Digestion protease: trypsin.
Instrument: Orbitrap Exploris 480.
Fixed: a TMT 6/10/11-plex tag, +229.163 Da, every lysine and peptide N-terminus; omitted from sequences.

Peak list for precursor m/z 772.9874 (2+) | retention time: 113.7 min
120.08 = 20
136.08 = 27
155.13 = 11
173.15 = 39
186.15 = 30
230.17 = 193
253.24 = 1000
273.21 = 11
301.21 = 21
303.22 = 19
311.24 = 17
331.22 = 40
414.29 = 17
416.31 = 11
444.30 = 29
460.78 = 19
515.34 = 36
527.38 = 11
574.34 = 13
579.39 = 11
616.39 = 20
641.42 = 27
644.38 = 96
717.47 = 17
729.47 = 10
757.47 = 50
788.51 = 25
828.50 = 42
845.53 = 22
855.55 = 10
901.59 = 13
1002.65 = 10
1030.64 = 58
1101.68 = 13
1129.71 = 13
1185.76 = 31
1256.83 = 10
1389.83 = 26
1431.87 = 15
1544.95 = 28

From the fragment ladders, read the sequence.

Neutral mass 1543.960 Da (precursor m/z 772.9874, 2+).

y series (read from the C-terminus; start 19.018, water plus a proton):
y? 717.47: +698.45 = a gap of unknown composition
y? 788.51: +71.04 = A
y? 901.59: +113.08 = L/I
y? 1030.64: +129.05 = E
y? 1101.68: +71.04 = A
What remains between the final y ion and the whole peptide (MH+)? 443.29 = possibly L/I + T, after taking off the terminal +229.16

Start at 1.007 (a proton) and follow the b series from the N-terminus:
b1 331.22: +330.21 = T with the terminal +229.16
b2 444.30: +113.08 = L/I
b3 515.34: +71.04 = A
b4 644.38: +129.04 = E
b5 757.47: +113.09 = L/I
b6 828.50: +71.03 = A
b7 1185.76: +357.26 = K(+229.16)
What remains between the final b ion and the whole peptide (MH+, less water)? 341.20 = a gap of unknown composition

What the steps support is TLAELAK<341.20>; they leave the rest open. L = Leu or Ile.

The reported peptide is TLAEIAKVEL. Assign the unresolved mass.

VEL weighs 341.195, for the gap of 341.20.
Whole peptide: calculated 1543.959 Da, measured 1543.960.

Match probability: 99%
Annotation: 230.17 = intact tag; 644.38 = b4; 1030.64 = y7; 757.47 = b5; 828.50 = b6; 331.22 = b1; 515.34 = b3; 1185.76 = b7; 444.30 = b2; 788.51 = y5; 616.39 = a4; 303.22 = a1; 717.47 = y4; 901.59 = y6; 1101.68 = y8; 416.31 = a2; 729.47 = a5